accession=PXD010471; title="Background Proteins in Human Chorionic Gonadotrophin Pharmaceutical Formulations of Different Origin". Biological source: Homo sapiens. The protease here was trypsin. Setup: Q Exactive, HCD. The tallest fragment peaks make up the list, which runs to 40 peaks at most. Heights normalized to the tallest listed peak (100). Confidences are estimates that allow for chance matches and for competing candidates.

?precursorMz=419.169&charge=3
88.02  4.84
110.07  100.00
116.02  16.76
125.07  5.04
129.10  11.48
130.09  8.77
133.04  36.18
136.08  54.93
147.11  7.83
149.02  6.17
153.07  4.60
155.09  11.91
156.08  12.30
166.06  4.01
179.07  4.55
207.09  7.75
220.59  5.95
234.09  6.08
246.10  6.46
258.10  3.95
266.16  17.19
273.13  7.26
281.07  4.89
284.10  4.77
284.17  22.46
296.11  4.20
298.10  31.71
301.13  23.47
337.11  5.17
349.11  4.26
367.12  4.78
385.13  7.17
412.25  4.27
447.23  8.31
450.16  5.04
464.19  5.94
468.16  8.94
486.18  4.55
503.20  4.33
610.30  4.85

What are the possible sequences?
HC(cam)STC(cam)YYHK (99%)

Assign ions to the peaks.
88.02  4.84 [unknown]
110.07  100.00 [imm. H]
116.02  16.76 [unknown]
125.07  5.04 [unknown]
129.10  11.48 [y1-H2O]
130.09  8.77 [y1-NH3]
133.04  36.18 [imm. C(cam)]
136.08  54.93 [imm. Y]
147.11  7.83 [y1]
149.02  6.17 [unknown]
153.07  4.60 [unknown]
155.09  11.91 [unknown]
156.08  12.30 [unknown]
166.06  4.01 [unknown]
179.07  4.55 [unknown]
207.09  7.75 [unknown]
220.59  5.95 [unknown]
234.09  6.08 [unknown]
246.10  6.46 [unknown]
258.10  3.95 [unknown]
266.16  17.19 [y2-H2O]
273.13  7.26 [internal YH-CO]
281.07  4.89 [unknown]
284.10  4.77 [unknown]
284.17  22.46 [y2]
296.11  4.20 [unknown]
298.10  31.71 [b2]
301.13  23.47 [internal YH]
337.11  5.17 [unknown]
349.11  4.26 [unknown]
367.12  4.78 [b3-H2O]
385.13  7.17 [b3]
412.25  4.27 [unknown]
447.23  8.31 [y3]
450.16  5.04 [unknown]
464.19  5.94 [internal YYH]
468.16  8.94 [b4-H2O]
486.18  4.55 [b4]
503.20  4.33 [unknown]
610.30  4.85 [y4]

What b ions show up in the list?
b2, b3 and b4.

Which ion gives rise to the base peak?
m/z 110.07 corresponds to imm. H, i.e. the immonium ion of histidine.